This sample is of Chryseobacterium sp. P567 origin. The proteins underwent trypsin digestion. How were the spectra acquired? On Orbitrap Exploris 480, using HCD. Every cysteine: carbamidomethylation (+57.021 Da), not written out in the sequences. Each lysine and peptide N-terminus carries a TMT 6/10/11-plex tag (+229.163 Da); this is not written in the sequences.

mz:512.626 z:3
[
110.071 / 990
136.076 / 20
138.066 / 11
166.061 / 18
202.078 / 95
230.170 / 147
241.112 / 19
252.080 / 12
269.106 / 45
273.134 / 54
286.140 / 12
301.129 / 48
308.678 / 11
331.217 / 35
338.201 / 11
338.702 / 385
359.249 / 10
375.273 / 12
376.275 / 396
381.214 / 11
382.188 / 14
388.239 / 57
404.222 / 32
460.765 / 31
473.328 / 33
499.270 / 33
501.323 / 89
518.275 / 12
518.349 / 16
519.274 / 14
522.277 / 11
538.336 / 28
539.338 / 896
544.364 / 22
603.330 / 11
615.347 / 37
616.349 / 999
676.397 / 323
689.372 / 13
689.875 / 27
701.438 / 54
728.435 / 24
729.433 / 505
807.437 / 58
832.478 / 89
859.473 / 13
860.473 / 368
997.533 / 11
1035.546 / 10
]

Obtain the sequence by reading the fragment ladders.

The neutral mass is 1534.856 Da for the 3+ precursor at m/z 512.626.

y ladder, starting at 19.018 for water plus a proton, read from the C-terminus:
y1 376.275: +357.257 = K(+229.16)
y2 539.338: +163.063 = Y
y3 676.397: +137.059 = H
y4 807.437: +131.040 = M
y6 1035.546: +228.109 = a gap that fits D + L/I, or E + V, or M + P (order open)
Taking the last y ion from MH+ leaves 500.32 = unidentified residues

b ladder as read from the N-terminus, with a proton (1.007) as the base:
b1 331.217: +330.210 = T with the terminal +229.16
b2 388.239: +57.022 = G
b3 501.323: +113.084 = L/I
b4 616.349: +115.026 = D
b5 729.433: +113.084 = L/I
b6 860.473: +131.040 = M
b7 997.533: +137.060 = H
Gap between the last b ion and the whole peptide (MH+, less water): 520.32 = a gap that fits K(+229.16) + Y (order open)

Spectrum assigned to TGIDLMHYK (calc. 1534.858 Da). The masses do not tell L from I, so that choice is not read from the ladders.

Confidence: 0.99
Identified fragments: 616.349 b4, 110.071 H immonium, 539.338 y2, 729.433 b5, 376.275 y1, 338.702 y3 2+, 860.473 b6, 676.397 y3, 230.170 tag ion, 501.323 b3, 832.478 a6, 807.437 y4, 388.239 b2, 273.134 internal-HY-CO, 701.438 a5, 301.129 internal-HY, 269.106 internal-MH, 331.217 b1, 473.328 a3, 499.270 b7 2+, 404.222 y4 2+, 460.765 y5 2+, 136.076 Y immonium, 241.112 internal-MH-CO, 382.188 internal-LMH, 286.140 internal-GID, 518.275 y6 2+, 603.330 y8 2+, 997.533 b7, 359.249 y1-NH3, 1035.546 y6